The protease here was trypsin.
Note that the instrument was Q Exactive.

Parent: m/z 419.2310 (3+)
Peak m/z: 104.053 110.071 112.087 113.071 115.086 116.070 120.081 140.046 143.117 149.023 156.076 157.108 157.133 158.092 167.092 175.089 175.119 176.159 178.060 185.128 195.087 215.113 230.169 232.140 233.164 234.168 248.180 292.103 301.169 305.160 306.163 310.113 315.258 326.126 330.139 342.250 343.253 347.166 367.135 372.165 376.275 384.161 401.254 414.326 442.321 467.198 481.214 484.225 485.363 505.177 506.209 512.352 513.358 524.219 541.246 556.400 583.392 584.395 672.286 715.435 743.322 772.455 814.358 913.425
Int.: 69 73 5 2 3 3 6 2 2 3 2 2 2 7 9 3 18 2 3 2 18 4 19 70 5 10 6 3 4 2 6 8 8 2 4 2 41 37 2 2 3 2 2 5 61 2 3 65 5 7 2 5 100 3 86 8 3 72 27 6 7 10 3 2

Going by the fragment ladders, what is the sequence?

For precursor m/z 419.2310 and charge 3+: neutral mass 1254.671 Da.

Starting from water plus a proton (19.018), the y series reads from the C-terminus:
y1 175.119: +156.101 = R
y2 232.140: +57.021 = G
y3 347.166: +115.026 = D
y4 484.225: +137.059 = H
y5 541.246: +57.021 = G
y6 672.286: +131.040 = M
y7 743.322: +71.036 = A
y8 814.358: +71.036 = A
y9 913.425: +99.067 = V
What remains between the final y ion and the whole peptide (MH+)? 342.25 = L/I with the terminal +229.16

b fragments, read from the N-terminus, starting with one proton (1.007):
b1 343.253: +342.246 = L/I with the terminal +229.16
b2 442.321: +99.068 = V
b3 513.358: +71.037 = A
b4 584.395: +71.037 = A
b5 715.435: +131.040 = M
b6 772.455: +57.020 = G

With a calculated mass of 1254.671 Da, (+229.16)-LVAAMGHDGR is the matched peptide. The masses do not tell L from I, so that choice is not read from the ladders.

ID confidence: 0.99
Peak identities: y1 at 175.119, y2 at 232.140, y3 at 347.166, y4 at 484.225, y5 at 541.246, y6 at 672.286, y7 at 743.322, y7++ at 372.165, y8 at 814.358, y9 at 913.425, b1 at 343.253, b2 at 442.321, b3 at 513.358, b4 at 584.395, b5 at 715.435, b6 at 772.455, y1-H2O at 157.108, y1-NH3 at 158.092, y2-NH3 at 215.113, y3-NH3 at 330.139, y4-NH3 at 467.198, y5-NH3 at 524.219, a1 at 315.258, a2 at 414.326, a3 at 485.363, a4 at 556.400, int. GH-CO at 167.092, int. GH at 195.087, int. GHD at 310.113, int. MGH at 326.126, int. GHDG at 367.135, imm. M at 104.053, imm. H at 110.071, imm. R-NH3 at 112.087, whole tag at 230.169